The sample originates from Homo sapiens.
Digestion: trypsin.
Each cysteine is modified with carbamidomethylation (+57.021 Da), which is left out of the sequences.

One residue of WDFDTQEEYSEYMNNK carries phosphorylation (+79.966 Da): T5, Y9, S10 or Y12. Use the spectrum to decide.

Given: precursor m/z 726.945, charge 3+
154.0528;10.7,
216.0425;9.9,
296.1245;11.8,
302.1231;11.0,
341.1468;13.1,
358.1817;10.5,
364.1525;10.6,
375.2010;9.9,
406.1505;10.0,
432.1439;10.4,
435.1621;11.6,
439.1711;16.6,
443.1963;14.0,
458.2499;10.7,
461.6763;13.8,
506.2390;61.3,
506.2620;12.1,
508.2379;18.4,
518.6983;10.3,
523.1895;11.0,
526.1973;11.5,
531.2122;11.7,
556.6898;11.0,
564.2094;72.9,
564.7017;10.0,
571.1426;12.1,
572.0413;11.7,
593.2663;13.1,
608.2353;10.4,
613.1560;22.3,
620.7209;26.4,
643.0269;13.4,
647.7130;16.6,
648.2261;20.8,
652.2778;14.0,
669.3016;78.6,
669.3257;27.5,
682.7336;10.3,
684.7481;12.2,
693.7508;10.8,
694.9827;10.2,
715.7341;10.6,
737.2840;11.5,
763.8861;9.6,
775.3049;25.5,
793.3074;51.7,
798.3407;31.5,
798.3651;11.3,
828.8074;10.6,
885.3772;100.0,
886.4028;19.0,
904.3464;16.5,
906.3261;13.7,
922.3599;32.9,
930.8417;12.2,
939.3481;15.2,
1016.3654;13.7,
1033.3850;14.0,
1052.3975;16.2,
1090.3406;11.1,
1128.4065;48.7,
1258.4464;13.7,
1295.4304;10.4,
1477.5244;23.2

For y7^2 at 443.1963 and y7 at 885.3772, Y9 gives a match and placement on S10 gives none. A modification at Y9 accounts for y5 at 669.3016, y6 at 798.3407 and y7 at 885.3772, whereas one at Y12 does not. Ion evidence (b6 at 793.3074, b7 at 922.3599 and y8 at 1128.4065) fits Y9, not T5. The position is Y9, as in WDFDTQEEY[+79.9663]SEYMNNK.

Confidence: 0.98
Fragment assignments: {"y3 +NNK": 375.2010, "y4 +M": 506.2390, "y5 +Y": 669.3016, "y6 +E": 798.3407, "y7 +S": 885.3772, "y7^2": 443.1963, "y8 +Y[+79.9663]": 1128.4065, "y8^2": 564.7017, "y10^2 +EE": 693.7508, "y14^2": 939.3481, "b4": 564.2094, "b6 +TQ": 793.3074, "b7 +E": 922.3599, "y5-NH3": 652.2778, "y9-NH3^2": 620.7209, "y10-H2O^2": 684.7481, "y14-NH3^2": 930.8417, "b6-H2O": 775.3049, "b7-H2O": 904.3464, "b8-H2O": 1033.3850, "internal FDT": 364.1525, "immonium Y(ph)": 216.0425}